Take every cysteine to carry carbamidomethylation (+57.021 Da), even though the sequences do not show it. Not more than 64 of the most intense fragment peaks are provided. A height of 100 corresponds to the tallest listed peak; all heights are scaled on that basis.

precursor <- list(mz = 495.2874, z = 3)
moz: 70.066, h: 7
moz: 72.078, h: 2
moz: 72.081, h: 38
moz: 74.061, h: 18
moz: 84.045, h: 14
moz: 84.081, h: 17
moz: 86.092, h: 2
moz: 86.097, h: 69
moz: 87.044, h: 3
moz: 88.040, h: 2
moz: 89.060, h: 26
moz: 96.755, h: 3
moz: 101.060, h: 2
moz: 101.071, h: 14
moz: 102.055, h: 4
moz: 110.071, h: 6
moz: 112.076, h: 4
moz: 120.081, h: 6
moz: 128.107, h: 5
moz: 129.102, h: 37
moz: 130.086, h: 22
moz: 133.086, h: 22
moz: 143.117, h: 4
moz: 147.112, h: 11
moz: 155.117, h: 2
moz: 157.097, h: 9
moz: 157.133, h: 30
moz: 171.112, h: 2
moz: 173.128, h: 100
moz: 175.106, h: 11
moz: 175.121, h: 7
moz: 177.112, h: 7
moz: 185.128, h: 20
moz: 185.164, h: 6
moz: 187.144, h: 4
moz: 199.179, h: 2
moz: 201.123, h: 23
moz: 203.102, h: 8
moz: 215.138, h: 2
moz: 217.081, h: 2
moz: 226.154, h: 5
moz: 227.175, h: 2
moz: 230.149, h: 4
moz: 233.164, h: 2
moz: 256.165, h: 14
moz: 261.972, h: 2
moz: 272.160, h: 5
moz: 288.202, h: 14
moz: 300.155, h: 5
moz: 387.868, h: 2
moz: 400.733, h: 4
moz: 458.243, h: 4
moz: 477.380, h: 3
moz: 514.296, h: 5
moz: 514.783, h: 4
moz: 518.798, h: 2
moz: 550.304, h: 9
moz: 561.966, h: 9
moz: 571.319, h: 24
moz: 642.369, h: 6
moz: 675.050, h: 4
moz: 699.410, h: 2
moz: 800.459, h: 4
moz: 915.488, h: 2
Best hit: TVAIALDTKGPEIR
Confidence in the match: 99%
Other contenders: nothing close
Mods: none
Formula: C65H114N18O21
Share of listed intensity explained: 66%
Backbone bonds with an ion: 11 of 13
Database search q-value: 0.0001
Protein match: Pyruvate kinase (TRIADDRAFT_35480, B3RNS0)
Position in protein: 63-76
Precursor neutral mass: 1482.840 Da
Order taken from the database: T1-V2, P11-E12
Peak annotations:
moz: 70.066, h: 7, label: Imm-P
moz: 72.078, h: 2, label: unknown
moz: 72.081, h: 38, label: Imm-V
moz: 74.061, h: 18, label: a(1)+
moz: 84.045, h: 14, label: Imm-E-H2O
moz: 84.081, h: 17, label: Imm-K-NH3
moz: 86.092, h: 2, label: unknown
moz: 86.097, h: 69, label: Imm-L/I
moz: 87.044, h: 3, label: unknown
moz: 88.040, h: 2, label: Imm-D
moz: 89.060, h: 26, label: unknown
moz: 96.755, h: 3, label: unknown
moz: 101.060, h: 2, label: unknown
moz: 101.071, h: 14, label: unknown
moz: 102.055, h: 4, label: Imm-E
moz: 110.071, h: 6, label: unknown
moz: 112.076, h: 4, label: unknown
moz: 120.081, h: 6, label: unknown
moz: 128.107, h: 5, label: unknown
moz: 129.102, h: 37, label: unknown
moz: 130.086, h: 22, label: unknown
moz: 133.086, h: 22, label: unknown
moz: 143.117, h: 4, label: internal VA-CO
moz: 147.112, h: 11, label: unknown
moz: 155.117, h: 2, label: unknown
moz: 157.097, h: 9, label: unknown
moz: 157.133, h: 30, label: internal AI-CO
moz: 171.112, h: 2, label: internal VA
moz: 173.128, h: 100, label: a(2)+
moz: 175.106, h: 11, label: unknown
moz: 175.121, h: 7, label: y(1)+
moz: 177.112, h: 7, label: unknown
moz: 185.128, h: 20, label: internal AI
moz: 185.164, h: 6, label: unknown
moz: 187.144, h: 4, label: unknown
moz: 199.179, h: 2, label: unknown
moz: 201.123, h: 23, label: b(2)+
moz: 203.102, h: 8, label: unknown
moz: 215.138, h: 2, label: unknown
moz: 217.081, h: 2, label: internal DT
moz: 226.154, h: 5, label: unknown
moz: 227.175, h: 2, label: unknown
moz: 230.149, h: 4, label: internal TK
moz: 233.164, h: 2, label: unknown
moz: 256.165, h: 14, label: internal AIA
moz: 261.972, h: 2, label: unknown
moz: 272.160, h: 5, label: b(3)+
moz: 288.202, h: 14, label: y(2)+
moz: 300.155, h: 5, label: internal ALD
moz: 387.868, h: 2, label: unknown
moz: 400.733, h: 4, label: y(7)++
moz: 458.243, h: 4, label: y(8)++
moz: 477.380, h: 3, label: unknown
moz: 514.296, h: 5, label: y(4)+
moz: 514.783, h: 4, label: y(9)++
moz: 518.798, h: 2, label: unknown
moz: 550.304, h: 9, label: y(10)++
moz: 561.966, h: 9, label: unknown
moz: 571.319, h: 24, label: y(5)+
moz: 642.369, h: 6, label: y(12)++
moz: 675.050, h: 4, label: unknown
moz: 699.410, h: 2, label: y(6)+
moz: 800.459, h: 4, label: y(7)+
moz: 915.488, h: 2, label: y(8)+

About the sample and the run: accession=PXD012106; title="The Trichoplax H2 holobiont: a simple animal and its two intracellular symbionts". The sample derives from Trichoplax sp. H2. Conditions of this sample: material: whole animals. enzyme=trypsin. The fragmentation method was HCD, and the measurements were made on Q Exactive.